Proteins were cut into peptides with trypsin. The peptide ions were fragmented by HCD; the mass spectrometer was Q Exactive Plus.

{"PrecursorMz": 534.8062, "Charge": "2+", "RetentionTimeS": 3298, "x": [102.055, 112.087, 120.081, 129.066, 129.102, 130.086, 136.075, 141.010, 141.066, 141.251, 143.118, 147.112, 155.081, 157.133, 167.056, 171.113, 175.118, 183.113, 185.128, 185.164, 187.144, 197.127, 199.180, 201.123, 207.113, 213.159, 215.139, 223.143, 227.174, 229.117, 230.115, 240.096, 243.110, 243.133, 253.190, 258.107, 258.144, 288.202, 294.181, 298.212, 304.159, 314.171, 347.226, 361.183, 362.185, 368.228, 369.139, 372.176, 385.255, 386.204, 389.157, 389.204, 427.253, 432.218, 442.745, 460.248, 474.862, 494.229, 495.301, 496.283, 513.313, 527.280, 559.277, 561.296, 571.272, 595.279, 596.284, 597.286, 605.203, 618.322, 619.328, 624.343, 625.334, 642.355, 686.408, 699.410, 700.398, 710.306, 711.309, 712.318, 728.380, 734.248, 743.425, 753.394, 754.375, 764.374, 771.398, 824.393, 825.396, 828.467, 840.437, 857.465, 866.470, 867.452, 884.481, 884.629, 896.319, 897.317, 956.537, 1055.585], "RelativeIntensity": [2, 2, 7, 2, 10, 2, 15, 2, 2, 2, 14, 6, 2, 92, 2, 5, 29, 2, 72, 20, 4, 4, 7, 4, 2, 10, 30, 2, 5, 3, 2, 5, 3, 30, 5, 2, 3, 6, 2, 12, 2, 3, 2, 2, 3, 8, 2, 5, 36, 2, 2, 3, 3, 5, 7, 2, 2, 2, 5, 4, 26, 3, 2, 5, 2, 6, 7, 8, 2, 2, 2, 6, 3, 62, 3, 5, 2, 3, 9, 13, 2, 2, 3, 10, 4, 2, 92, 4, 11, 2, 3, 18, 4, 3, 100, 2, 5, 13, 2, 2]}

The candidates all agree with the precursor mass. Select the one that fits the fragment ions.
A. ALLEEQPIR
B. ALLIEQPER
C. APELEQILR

Answer: A, ALLEEQPIR. The matched b and y ions number 12 for A, 8 for B and 2 for C.

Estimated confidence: high, 99%
Fragment annotation: 884.481 [y7] | 771.398 [y6] | 157.133 [a2] | 185.128 [b2] | 642.355 [y5] | 385.255 [y3] | 215.139 [internal-LE-28] | 243.133 [internal-LE] | 175.118 [y1] | 513.313 [y4] | 298.212 [b3] | 753.394 [y6-18] | 368.228 [y3-17] | 442.745 [y7^2] | 199.180 [internal-LL-28] | 288.202 [y2] | 624.343 [y5-18] | 240.096 [internal-EQ-18] | 227.174 [internal-LL] | 372.176 [internal-LEE] | 495.301 [y4-18] | 754.375 [y6-17] | 496.283 [y4-17] | 866.470 [y7-18] | 427.253 [b4] | 625.334 [y5-17] | 867.452 [y7-17] | 258.107 [internal-EQ] | 102.055 [immonium E] | 764.374 [b7-17] | 386.204 [y6^2] | 230.115 [internal-EQ-28] | 112.087 [immonium R-17]